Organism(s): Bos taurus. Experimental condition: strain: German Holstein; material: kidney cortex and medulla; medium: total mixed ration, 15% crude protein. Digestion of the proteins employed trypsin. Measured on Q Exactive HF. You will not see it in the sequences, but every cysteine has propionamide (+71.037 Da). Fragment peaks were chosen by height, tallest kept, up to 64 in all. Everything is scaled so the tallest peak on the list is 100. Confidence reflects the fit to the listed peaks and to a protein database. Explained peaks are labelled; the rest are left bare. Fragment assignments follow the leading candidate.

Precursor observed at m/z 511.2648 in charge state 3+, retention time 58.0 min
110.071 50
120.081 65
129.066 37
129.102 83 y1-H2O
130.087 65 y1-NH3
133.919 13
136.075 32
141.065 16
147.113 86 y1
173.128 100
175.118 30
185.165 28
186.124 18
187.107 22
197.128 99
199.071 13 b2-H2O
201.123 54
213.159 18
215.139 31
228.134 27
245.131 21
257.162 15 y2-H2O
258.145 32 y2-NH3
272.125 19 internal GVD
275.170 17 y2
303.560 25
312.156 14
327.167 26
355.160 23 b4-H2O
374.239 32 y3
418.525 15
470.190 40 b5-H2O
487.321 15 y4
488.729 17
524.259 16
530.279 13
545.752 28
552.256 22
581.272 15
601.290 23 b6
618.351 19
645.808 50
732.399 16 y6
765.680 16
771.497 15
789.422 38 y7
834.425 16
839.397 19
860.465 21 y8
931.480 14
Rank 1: ESGVDIAAGNMLVQK (prob. 0.99)
PTMs: none | Chemical formula: C64H110N18O23S | Calculated monoisotopic mass: 1530.7712 Da | Error: +0.9 ppm | From protein: Trifunctional purine biosynthetic protein adenosine-3 (GART, Q59A32) | Protein's organism: Bos taurus